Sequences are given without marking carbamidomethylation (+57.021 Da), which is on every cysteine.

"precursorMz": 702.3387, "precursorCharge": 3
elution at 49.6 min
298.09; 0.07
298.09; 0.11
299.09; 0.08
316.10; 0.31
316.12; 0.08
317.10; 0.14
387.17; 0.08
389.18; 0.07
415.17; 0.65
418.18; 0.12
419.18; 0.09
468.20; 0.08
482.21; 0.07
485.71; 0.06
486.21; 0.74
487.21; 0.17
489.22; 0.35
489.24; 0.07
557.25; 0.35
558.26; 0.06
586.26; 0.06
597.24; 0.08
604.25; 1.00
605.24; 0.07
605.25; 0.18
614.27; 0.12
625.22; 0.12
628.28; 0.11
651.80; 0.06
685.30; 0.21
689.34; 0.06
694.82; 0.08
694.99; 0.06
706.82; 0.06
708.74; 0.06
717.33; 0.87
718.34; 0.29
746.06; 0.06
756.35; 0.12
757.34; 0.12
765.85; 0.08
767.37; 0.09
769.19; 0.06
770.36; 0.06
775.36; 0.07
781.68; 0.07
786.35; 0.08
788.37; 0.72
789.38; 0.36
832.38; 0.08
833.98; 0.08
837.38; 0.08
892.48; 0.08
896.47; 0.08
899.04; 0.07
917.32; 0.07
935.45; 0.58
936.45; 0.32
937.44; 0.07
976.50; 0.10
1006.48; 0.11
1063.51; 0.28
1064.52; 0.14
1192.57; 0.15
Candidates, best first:
- [+42.0106]-SWVAAQTQQGAFALDAADGR (99%)
Formula: C91H137N27O31; Mass error: -1.5 ppm; Intensity explained: 73%; Backbone bonds with an ion: 14 of 19; Observed mass: 2103.994 Da
Fragment ions: b2-18 at 298.09, b2 at 316.10, a3 at 387.17, b3 at 415.17, y4 at 418.18, b4-18 or y9^2 at 468.20, b4 at 486.21, b4 isotope at 487.21, y5 at 489.22, b5 at 557.25, b5 isotope at 558.26, y6 at 604.25, y6 isotope at 605.24, b6 at 685.30, b13^2 at 694.82, y7 at 717.33, y7 isotope at 718.34, y15-18^2 at 765.85, y15^2 at 775.36, b7 at 786.35, y8 at 788.37, y8 isotope at 789.38, b8-18 at 896.47, y9 at 935.45, y9 isotope at 936.45, y10 at 1006.48, y11 at 1063.51, y11 isotope at 1064.52

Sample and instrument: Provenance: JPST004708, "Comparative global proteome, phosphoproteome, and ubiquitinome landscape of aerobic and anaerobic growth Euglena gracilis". In terms of species, the sample is from Euglena gracilis. Conditions of this sample: strain: NIES-48; material: cells; treatment: anaerobic (sealed, dark, no shaking, 2 days); medium: nitrogen-free modified Cramer-Myers medium pH 3.5; extract: K-epsilon-GG ubiquitin remnant peptide enrichment; method: timsTOF HT, 60 min gradient, DDA. enzyme=trypsin. Fragment masses are of low resolution, good to about 0.5 m/z.